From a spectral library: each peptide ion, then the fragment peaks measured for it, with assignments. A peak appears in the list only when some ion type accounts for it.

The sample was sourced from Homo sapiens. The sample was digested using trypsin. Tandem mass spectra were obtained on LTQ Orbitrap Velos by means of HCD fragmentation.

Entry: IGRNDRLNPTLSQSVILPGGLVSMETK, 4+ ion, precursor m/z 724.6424
101.071 6 immonium Q
102.055 5 immonium E
129.102 18 y1-H2O
147.112 7 y1
155.081 6 int. PG
173.128 5 int. LS-CO
201.122 10 int. LS
212.102 10 int. NP
228.133 11 int. LN
248.159 11 y2
325.185 15 int. LNP
424.253 8 int. PGGLV
508.241 7 y4
509.762 28 y10^2
595.272 18 y5
625.849 13 b11^2
669.362 7 b12^2
694.340 14 y6
733.390 11 b13^2
767.901 31 b14-H2O^2
776.907 29 b14^2
817.431 7 b15-H2O^2
826.443 53 b15^2
864.446 10 y8
882.984 41 b16^2
921.466 22 y9
1018.518 100 y10
1131.606 10 y11
Confidence in the match: fairly high, 90%